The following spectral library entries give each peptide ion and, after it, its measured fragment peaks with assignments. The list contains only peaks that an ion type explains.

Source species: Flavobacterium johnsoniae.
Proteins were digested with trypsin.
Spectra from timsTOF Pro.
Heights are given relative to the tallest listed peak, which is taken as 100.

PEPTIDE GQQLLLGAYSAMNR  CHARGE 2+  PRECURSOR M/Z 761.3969
```text
  297.117;6 b3-NH3
  314.145;18 b3
  355.231;15 QLL internal
  410.203;12 b4-NH3
  427.227;20 b4
  491.244;5 y4
  512.318;17 a5
  523.288;6 b5-NH3
  540.315;63 b5
  578.272;9 y5
  636.372;9 b6-NH3
  653.398;54 b6
  741.333;30 y6
  781.460;8 b8
  812.371;18 y7
  869.395;77 y8
  982.474;100 y9
  1095.566;28 y10
  1208.656;8 y11
  1336.699;17 y12
```
P(correct): 99%